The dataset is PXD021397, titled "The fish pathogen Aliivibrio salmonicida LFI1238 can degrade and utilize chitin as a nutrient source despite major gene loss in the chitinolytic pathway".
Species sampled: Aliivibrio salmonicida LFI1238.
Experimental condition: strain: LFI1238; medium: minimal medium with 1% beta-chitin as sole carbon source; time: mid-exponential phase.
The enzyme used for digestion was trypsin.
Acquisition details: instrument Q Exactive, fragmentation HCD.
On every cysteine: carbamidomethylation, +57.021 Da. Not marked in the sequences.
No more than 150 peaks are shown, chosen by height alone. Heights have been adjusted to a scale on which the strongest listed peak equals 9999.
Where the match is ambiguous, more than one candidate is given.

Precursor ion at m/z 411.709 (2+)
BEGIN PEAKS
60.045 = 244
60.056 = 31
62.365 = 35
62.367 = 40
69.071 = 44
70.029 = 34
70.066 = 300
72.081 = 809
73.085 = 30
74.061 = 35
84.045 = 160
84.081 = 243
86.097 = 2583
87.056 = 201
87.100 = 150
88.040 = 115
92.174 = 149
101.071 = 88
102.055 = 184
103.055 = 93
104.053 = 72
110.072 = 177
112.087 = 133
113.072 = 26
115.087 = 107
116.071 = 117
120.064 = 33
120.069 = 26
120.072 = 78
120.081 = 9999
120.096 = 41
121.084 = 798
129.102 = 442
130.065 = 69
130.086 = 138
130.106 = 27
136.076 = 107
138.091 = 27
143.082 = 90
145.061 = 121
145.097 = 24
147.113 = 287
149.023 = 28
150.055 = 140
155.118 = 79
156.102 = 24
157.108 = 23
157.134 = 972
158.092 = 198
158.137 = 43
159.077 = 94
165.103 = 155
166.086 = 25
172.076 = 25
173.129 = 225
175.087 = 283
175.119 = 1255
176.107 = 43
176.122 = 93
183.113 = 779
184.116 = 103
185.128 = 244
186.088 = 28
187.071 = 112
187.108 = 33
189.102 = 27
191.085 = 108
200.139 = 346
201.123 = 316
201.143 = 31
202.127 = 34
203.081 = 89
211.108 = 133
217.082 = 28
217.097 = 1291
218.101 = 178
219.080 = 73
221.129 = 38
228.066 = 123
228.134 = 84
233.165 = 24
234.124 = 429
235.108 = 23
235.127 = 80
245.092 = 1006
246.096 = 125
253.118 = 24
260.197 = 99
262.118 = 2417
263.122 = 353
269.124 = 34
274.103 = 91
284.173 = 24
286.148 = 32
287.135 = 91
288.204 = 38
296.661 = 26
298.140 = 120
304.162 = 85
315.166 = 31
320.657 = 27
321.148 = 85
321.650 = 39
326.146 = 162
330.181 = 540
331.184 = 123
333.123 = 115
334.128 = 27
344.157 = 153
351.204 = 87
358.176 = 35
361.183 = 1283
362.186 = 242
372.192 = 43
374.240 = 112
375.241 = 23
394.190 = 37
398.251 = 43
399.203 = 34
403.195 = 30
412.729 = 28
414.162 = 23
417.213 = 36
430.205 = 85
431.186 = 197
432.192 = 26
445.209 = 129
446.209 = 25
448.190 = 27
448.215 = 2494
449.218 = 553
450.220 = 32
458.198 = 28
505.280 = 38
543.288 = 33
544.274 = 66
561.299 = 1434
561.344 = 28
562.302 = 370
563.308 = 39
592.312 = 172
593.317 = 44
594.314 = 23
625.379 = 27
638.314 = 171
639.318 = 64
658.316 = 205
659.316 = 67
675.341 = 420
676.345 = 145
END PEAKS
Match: FNISGER
P(correct): 0.99
Runners-up: nothing close
PTMs: none
Monoisotopic mass: 821.4032 Da
Share of listed intensity explained: 74%
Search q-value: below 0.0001
Species: Aliivibrio salmonicida
Order not fixed by the main ion series: none
Explained peaks: 60.05 imm. S; 84.05 imm. E-H2O; 86.10 imm. L/I; 87.06 imm. N; 87.10 imm. L/I iso1; 102.06 imm. E; 112.09 imm. R-NH3; 120.08 imm. F; 121.08 imm. F iso1; 145.06 int(SG); 157.11 y1-H2O; 158.09 y1-NH3; 159.08 int(GE-CO); 173.13 int(IS-CO); 175.12 y1; 176.12 y1 iso1; 183.11 int(IS-H2O); 184.12 int(IS-H2O) iso1; 187.07 int(GE); 200.14 int(NI-CO); 201.12 int(IS); 201.14 int(NI-CO) iso1; 202.13 int(IS) iso1; 228.13 int(NI); 234.12 a2; 235.13 a2 iso1; 245.09 b2-NH3; 246.10 b2-NH3 iso1; 262.12 b2; 263.12 b2 iso1; 274.10 int(SGE); 286.15 y2-H2O; 287.14 y2-NH3; 304.16 y2; 315.17 int(NIS); 344.16 y3-NH3; 358.18 b3-NH3; 361.18 y3; 362.19 y3 iso1; 403.20 parent-NH3 2+; 430.21 y4-H2O; 431.19 y4-NH3; 432.19 y4-NH3 iso1; 445.21 b4-NH3; 446.21 b4-NH3 iso1; 448.22 y4; 449.22 y4 iso1; 450.22 y4 iso2; 543.29 y5-H2O; 544.27 y5-NH3; 561.30 y5; 562.30 y5 iso1; 563.31 y5 iso2; 658.32 y6-NH3; 659.32 y6-NH3 iso1; 675.34 y6; 676.35 y6 iso1